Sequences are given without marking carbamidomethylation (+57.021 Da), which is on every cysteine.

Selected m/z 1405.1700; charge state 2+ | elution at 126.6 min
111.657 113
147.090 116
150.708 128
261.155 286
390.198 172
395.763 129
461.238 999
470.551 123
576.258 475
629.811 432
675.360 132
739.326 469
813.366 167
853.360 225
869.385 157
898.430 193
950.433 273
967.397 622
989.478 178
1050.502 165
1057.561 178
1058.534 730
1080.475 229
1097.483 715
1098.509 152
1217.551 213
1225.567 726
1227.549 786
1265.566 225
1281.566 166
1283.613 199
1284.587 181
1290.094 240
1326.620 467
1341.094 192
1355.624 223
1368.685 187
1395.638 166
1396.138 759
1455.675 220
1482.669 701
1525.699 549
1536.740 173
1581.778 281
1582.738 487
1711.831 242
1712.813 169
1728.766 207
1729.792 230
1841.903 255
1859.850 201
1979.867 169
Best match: TQEPTQQHFSVAQVFLNNYDAENK with an M+1 precursor (strong, 90%)
Elemental formula: C123H182N34O42
Bond coverage: 16 of 23
Source protein: Myeloblastin (PRTN3, P24158)
Observed mass: 2808.325 Da (M+1 peak)
Residues whose order the peaks leave open: T1-Q2, P4-Q7, S10-V11, A12-Q13, N23-K24
Peak identities: y2 = 261.155, y3 = 390.198, y4 = 461.238, y5 = 576.258, y6 = 739.326, b7 = 813.366, y7 = 853.360, b8 = 950.433, y8 = 967.397, y17-H2O++ = 989.478, y9 = 1080.475, b9 = 1097.483, y21++ = 1225.567, y10 = 1227.549, b11-H2O = 1265.566, y22-NH3++ = 1281.566, b11 = 1283.613, y22++ = 1290.094, y11 = 1326.620, precursor-H2O++ = 1395.638, precursor-NH3++ = 1396.138, b13 = 1482.669, y13 = 1525.699, b14 = 1581.778, y15 = 1711.831, b16 = 1841.903

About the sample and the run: Origin (species): Homo sapiens. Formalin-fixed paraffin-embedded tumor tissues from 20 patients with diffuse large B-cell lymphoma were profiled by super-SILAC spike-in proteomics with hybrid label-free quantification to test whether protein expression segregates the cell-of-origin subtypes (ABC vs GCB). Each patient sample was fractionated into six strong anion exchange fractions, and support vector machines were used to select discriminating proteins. Sample details: material: formalin-fixed paraffin-embedded tumor tissue; clinical group: diffuse large B-cell lymphoma; mixed: patient tumor and super-SILAC cell line standard; extract: tryptic peptides, strong anion exchange fractionation. Digestion was done with trypsin. The spectra were recorded with HCD fragmentation.